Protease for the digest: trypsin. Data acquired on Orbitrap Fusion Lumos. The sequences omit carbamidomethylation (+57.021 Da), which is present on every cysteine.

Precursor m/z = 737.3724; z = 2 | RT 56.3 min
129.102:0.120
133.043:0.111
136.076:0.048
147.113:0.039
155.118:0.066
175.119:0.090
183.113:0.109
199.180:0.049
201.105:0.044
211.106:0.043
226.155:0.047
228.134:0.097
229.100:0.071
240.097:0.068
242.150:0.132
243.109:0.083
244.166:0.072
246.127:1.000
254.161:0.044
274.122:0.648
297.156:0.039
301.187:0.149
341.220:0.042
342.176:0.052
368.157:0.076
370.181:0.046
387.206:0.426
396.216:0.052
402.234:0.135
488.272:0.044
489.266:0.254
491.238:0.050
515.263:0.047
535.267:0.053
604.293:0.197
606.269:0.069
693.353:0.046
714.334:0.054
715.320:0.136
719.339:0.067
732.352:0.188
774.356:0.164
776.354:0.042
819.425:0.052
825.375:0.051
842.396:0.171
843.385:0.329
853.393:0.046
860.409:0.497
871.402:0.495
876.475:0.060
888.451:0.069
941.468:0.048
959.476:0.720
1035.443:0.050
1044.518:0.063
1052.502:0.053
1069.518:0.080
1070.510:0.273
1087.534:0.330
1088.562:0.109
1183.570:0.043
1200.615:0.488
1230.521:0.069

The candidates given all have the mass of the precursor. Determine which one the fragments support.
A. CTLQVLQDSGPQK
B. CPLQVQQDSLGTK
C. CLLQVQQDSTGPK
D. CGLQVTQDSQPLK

C

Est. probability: 99%
Peak labels: 246.127: a2; 959.476: y9; 274.122: b2; 860.409: y8; 1200.615: y11; 387.206: b3; 1087.534: y10; 843.385: y8-NH3; 1070.510: y10-NH3; 489.266: y5; 604.293: y6; 732.352: y7; 842.396: y8-H2O; 301.187: y3; 715.320: y7-NH3; 402.234: y4; 242.150: internal LQ; 129.102: y1-H2O; 133.043: a1; 228.134: internal QV; 1069.518: y10-H2O; 244.166: y2; 714.334: y7-H2O; 535.267: y10-H2O++; 941.468: y9-H2O; 226.155: y2-H2O; 515.263: b4; 341.220: internal LQV; 147.113: y1